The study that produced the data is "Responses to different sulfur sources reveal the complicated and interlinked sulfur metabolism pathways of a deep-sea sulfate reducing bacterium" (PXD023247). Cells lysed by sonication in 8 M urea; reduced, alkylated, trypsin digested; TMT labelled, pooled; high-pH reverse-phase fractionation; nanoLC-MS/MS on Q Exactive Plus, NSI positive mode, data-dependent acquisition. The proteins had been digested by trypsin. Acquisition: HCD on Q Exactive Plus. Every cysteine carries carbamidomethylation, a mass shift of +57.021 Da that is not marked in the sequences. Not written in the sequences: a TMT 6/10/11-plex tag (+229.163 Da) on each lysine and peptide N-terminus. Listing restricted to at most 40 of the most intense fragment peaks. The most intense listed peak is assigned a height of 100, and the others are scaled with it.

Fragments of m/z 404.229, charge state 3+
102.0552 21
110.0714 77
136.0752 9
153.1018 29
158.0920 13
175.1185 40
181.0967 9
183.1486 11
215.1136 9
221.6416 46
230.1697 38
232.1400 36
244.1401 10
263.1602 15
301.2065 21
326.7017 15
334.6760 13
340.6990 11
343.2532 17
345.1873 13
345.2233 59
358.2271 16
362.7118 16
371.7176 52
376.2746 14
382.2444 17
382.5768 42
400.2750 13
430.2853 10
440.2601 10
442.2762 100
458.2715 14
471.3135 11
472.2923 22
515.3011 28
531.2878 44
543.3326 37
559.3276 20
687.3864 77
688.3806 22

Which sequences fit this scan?
IEAHGELGR (very high, 99%)

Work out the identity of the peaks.
175.1185 -> y1; 232.1400 -> y2; 345.2233 -> y3; 531.2878 -> y5; 334.6760 -> y6^2+; 343.2532 -> b1; 472.2923 -> b2; 543.3326 -> b3; 340.6990 -> b4^2+; 158.0920 -> y1-NH3; 215.1136 -> y2-NH3; 102.0552 -> imm. E; 110.0714 -> imm. H; 230.1697 -> cleaved tag

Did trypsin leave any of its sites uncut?
No missed cleavages.

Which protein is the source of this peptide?
Ferrous iron transport protein A (DQK91_19655, A0A6P1ZES1), residues 22 to 30.